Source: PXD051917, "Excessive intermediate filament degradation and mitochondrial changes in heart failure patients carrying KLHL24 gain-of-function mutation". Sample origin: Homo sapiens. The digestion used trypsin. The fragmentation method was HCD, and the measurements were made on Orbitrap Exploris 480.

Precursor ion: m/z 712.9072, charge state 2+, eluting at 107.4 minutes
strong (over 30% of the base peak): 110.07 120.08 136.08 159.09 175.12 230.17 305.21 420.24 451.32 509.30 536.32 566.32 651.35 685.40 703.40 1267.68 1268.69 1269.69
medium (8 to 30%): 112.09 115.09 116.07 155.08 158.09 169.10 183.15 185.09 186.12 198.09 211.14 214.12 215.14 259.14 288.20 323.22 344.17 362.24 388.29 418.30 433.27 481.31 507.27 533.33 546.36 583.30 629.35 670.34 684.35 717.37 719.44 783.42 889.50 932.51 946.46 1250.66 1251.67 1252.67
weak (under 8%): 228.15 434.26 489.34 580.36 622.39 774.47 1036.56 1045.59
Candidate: (+304.21)-QIIDDFITR [99%]
Molecular formula: C58[13C]7H106N14[15N]2O19; Error: +0.2 ppm; From protein: DnaJ homolog subfamily C member 16 (DNAJC16, Q9Y2G8); Position in protein: 348-356; Protein's organism: Homo sapiens; Precursor neutral mass: 1423.800 Da; Stretches of unproven order: I3-D4, I7-T8
Ion assignments:
112.09  Imm-R-NH3
120.08  Imm-F
158.09  y1-NH3
175.12  y1
259.14  y2-NH3
305.21  cleaved tag
433.27  b1
536.32  y4
546.36  b2
651.35  y5
774.47  b4
889.50  b5
1036.56  b6